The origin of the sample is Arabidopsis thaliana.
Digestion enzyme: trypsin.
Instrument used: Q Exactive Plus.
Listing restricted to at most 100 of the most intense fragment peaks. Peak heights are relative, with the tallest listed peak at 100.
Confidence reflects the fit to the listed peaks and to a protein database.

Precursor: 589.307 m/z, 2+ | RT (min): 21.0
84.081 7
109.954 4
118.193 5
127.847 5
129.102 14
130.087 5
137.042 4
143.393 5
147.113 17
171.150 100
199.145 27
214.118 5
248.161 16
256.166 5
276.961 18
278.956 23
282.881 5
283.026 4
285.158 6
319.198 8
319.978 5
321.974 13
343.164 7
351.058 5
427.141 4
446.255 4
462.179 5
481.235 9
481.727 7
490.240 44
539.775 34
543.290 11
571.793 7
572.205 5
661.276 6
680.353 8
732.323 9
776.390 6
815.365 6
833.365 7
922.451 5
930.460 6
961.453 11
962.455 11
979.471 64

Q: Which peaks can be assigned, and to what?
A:
  147.113 y1
  248.161 y2
  319.198 y3
  543.290 y5
  680.353 y6
  922.451 y9
  979.471 y10
  490.240 y10^2
  539.775 y11^2
  199.145 b2
  256.166 b3
  930.460 b10
  129.102 y1-H2O
  130.087 y1-NH3
  961.453 y10-H2O
  962.455 y10-NH3
  481.727 y10-NH3^2
  171.150 a2
  214.118 VGG internal
  285.158 VGGA internal
  84.081 imm K-NH3

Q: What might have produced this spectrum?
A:
#1 VVGGANHSHATK: confident, 99%

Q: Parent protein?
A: Catalase-3 (CAT3, Q42547), residues 242 to 253 (other genes whose proteins hold it: 3).

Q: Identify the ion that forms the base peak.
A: m/z 171.150 is labelled a2, which refers to the first 2 residues (VV), charge 1+, minus CO.

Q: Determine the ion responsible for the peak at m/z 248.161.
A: Ion: y2. m/z: 248.161. Corresponds to the last 2 residues (TK), charge 1+.